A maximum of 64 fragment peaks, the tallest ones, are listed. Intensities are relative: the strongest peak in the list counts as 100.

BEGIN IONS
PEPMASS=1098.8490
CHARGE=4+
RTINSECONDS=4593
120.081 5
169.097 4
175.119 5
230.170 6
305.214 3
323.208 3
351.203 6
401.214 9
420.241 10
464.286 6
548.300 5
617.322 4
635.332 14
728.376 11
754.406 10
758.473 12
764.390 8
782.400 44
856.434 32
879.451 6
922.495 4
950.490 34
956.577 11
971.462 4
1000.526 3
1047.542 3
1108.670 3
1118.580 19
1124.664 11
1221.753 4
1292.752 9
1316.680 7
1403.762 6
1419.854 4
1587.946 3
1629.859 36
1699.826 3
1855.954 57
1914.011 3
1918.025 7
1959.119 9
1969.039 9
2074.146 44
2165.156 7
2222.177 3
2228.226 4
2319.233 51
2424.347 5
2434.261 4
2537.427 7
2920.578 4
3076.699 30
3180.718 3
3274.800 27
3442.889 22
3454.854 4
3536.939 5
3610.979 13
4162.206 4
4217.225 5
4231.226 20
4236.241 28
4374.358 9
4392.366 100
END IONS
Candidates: {"(tmtpro)-DQSFPAPAPTPLK(tmtpro)DPGPVIPEPEK(tmtpro)DGAPMVPER": "firm"}
Modifications: a TMTpro tag on the N-terminus, a TMTpro tag on K13 and a TMTpro tag on K24 | Elemental formula: C180[13C]21H318N42[15N]6O58S | Calculated monoisotopic mass: 4391.3657 Da | Error: +0.3 ppm | Explained intensity: 84% | Bonds covered: 22 of 32 | Source protein: Microtubule-associated protein 6 (Map6, Q63560) | Residues: 756-788 | Neutral mass: 4391.367 Da
Peak identities: imm. F 120.08, PA internal 169.10, y1 175.12, whole tag 305.21, PGPV internal 351.20, y3 401.21, b1 420.24, PGPVI internal 464.29, b2 548.30, b3-H2O 617.32, b3 635.33, y6 728.38, a4 754.41, PLK(tmtpro)D internal 758.47, b4-H2O 764.39, b4 782.40, y8 856.43, b5 879.45, a6 922.50, b6 950.49, PTPLK(tmtpro)D internal 956.58, y9 971.46, PEPEK(tmtpro)D internal 1000.53, b7 1047.54, b8 1118.58, b10 1316.68, y10 1403.76, y12 1629.86, y14 1855.95, b13 1959.12, y15 1969.04, b14 2074.15, y17 2165.16, y18 2222.18, b16 2228.23, y19 2319.23, b18 2424.35, y20 2434.26, b19 2537.43, y23 3076.70, y25 3274.80, y27 3442.89, b25 3536.94, y29 3610.98, parent 4392.37

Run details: The sample comes from Rattus norvegicus. Protease: trypsin. Spectra from Q Exactive HF.